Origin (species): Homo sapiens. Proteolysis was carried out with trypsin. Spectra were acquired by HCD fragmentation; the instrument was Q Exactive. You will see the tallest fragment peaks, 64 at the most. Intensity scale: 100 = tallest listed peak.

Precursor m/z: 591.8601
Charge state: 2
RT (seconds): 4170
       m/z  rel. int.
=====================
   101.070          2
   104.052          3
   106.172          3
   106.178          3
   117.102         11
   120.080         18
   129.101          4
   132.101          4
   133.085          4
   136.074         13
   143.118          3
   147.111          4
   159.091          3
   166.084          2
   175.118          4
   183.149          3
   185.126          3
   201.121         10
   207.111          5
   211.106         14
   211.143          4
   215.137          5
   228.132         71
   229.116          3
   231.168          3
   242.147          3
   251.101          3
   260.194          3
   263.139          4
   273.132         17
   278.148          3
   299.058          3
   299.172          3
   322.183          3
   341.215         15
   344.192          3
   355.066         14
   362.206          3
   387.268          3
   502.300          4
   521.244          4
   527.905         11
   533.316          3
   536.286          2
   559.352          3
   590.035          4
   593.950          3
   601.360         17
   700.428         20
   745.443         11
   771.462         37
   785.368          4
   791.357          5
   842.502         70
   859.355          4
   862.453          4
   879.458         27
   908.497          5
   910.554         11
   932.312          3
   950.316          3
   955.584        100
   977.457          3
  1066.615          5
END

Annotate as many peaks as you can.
{"y9": 955.58, "b2": 228.13, "y8": 842.50, "y7": 771.46, "y6": 700.43, "y5": 601.36, "b3": 341.22, "b2-NH3": 211.11, "y10-NH3": 1066.62, "y1": 175.12, "IA internal": 185.13, "y3": 387.27, "QI internal": 242.15, "y10-H2O(2+)": 533.32, "Imm-Q": 101.07}

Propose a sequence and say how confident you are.
#1 VQIAAVVDVIR	99%

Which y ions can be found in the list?
y1, y3, y5, y6, y7, y8 and y9.

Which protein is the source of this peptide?
Prolactin-inducible protein (PIP, P12273), residues 108 to 118.

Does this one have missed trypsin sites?
No missed cleavages.